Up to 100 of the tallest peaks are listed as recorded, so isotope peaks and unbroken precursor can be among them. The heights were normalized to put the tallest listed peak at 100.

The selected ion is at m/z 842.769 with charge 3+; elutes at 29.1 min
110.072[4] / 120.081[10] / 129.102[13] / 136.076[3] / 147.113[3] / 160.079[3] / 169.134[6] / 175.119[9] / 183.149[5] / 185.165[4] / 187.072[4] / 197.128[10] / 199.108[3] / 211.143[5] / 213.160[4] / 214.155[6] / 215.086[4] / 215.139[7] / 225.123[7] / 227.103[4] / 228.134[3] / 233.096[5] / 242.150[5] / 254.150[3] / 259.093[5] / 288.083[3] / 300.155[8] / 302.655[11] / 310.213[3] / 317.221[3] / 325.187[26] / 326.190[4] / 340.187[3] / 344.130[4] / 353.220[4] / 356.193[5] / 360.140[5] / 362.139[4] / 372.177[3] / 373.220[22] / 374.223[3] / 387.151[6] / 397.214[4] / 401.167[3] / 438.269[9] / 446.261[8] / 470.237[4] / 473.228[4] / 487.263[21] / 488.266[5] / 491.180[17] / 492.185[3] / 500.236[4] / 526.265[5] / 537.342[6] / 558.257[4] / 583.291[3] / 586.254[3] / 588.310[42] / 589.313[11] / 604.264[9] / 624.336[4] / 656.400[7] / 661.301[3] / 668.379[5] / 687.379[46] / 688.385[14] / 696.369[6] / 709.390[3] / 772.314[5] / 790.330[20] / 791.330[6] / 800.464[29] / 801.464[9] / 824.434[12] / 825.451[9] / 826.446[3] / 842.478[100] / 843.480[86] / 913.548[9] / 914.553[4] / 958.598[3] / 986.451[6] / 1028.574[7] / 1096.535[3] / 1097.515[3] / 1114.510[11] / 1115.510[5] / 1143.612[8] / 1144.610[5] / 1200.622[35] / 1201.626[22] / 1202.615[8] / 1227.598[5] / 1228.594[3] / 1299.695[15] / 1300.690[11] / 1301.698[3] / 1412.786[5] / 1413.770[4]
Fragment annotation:
- internal PV-CO, 169.134
- y1+, 175.119
- internal IV-CO, 185.165
- internal GE, 187.072
- internal PV, 197.128
- internal PT, 199.108
- internal IV, 213.160
- internal QI-CO, 214.155
- b2-H2O+, 215.086
- internal EP, 227.103
- internal VQ, 228.134
- b2+, 233.096
- internal QI, 242.150
- internal EE, 259.093
- internal GDD, 288.083
- internal EIG, 300.155
- internal PVQ, 325.187
- internal PVQ isotope, 326.190
- b3-H2O+, 344.130
- y3-NH3+, 356.193
- internal TEE, 360.140
- b3+, 362.139
- internal EEI, 372.177
- y3+, 373.220
- y3+ isotope, 374.223
- internal VGDD, 387.151
- internal GDDL, 401.167
- internal PVQI, 438.269
- y4-NH3+, 470.237
- internal TEEI, 473.228
- y4+, 487.263
- y4+ isotope, 488.266
- b4+, 491.180
- b4+ isotope, 492.185
- internal PVQIV, 537.342
- b5-H2O+, 586.254
- y5+, 588.310
- y5+ isotope, 589.313
- b5+, 604.264
- y6+, 687.379
- y6+ isotope, 688.385
- b7-H2O+, 772.314
- b7+, 790.330
- b7+ isotope, 791.330
- y7+, 800.464
- y7+ isotope, 801.464
- y8+, 913.548
- y8+ isotope, 914.553
- b9+, 986.451
- y9+, 1028.574
- b10+, 1114.510
- b10+ isotope, 1115.510
- y10+, 1143.612
- y10+ isotope, 1144.610
- y11+, 1200.622
- y11+ isotope, 1201.626
- b11+, 1227.598
- b11+ isotope, 1228.594
- y12+, 1299.695
- y12+ isotope, 1300.690
- y12+ 2nd isotope, 1301.698
- y13+, 1412.786
Best candidate: MTEEIGEPVQIVGDDLLVTNPTR
Match probability: 99%
Calculated mass: 2525.2683 Da
Intensity explained: 61%
Bonds covered: 18 of 22
Organism: Brachypodium distachyon
Order taken from the database: M1-T2, G6-E7, P8-V9, P21-T22

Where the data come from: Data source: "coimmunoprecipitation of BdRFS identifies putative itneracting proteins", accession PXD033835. The sample is from Brachypodium distachyon. The study looks for proteins that interact with the Brachypodium distachyon Regulator of Stress and Flowering protein (BdRFS) in healthy leaf tissue. An N-terminally His-SUMO-tagged BdRFS, truncated by its first 45 residues to make it soluble, was used as bait for co-immunoprecipitation, and the eluted proteins were identified by LC-MS/MS. Sample conditions: material: leaf; health: healthy; extract: co-immunoprecipitation eluate, in-gel trypsin digest. Proteolysis: trypsin. For these measurements the instrument was Q Exactive HF and fragmentation was done by HCD.